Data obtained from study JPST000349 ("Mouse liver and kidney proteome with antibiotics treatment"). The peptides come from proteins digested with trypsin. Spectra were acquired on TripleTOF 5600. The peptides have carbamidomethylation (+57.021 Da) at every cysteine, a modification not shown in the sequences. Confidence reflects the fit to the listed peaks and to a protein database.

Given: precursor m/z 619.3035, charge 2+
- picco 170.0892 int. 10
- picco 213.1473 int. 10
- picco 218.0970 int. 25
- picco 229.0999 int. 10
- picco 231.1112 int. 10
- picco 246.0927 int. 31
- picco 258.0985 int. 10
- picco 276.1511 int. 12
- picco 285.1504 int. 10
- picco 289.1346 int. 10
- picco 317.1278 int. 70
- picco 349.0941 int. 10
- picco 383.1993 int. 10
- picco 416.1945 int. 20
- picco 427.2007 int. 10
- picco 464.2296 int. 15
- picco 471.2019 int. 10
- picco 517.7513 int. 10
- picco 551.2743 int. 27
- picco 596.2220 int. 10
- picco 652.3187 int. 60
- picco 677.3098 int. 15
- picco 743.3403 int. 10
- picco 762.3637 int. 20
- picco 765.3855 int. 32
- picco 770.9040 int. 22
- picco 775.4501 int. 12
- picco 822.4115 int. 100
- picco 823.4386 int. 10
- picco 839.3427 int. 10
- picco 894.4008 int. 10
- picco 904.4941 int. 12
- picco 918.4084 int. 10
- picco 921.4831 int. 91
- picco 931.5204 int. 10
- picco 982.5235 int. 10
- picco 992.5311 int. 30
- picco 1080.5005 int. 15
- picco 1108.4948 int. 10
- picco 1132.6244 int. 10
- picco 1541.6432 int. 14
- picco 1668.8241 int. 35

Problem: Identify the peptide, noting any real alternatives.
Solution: NMAVGITSMASR 99%

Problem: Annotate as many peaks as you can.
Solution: 218.0970 (a2+); 246.0927 (b2+); 289.1346 (a3+); 317.1278 (b3+); 383.1993 (y7++); 416.1945 (b4+); 464.2296 (y4+); 652.3187 (y6+); 765.3855 (y7+); 822.4115 (y8+); 921.4831 (y9+); 992.5311 (y10+)

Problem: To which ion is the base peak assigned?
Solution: The peak at m/z 822.4115 belongs to y8+, i.e. the last 8 residues (GITSMASR), charge 1+.

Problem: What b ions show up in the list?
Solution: b2, b3 and b4.

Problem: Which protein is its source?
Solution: Solute carrier family 22 member 4 (Slc22a4, Q9Z306), residues 460 to 471.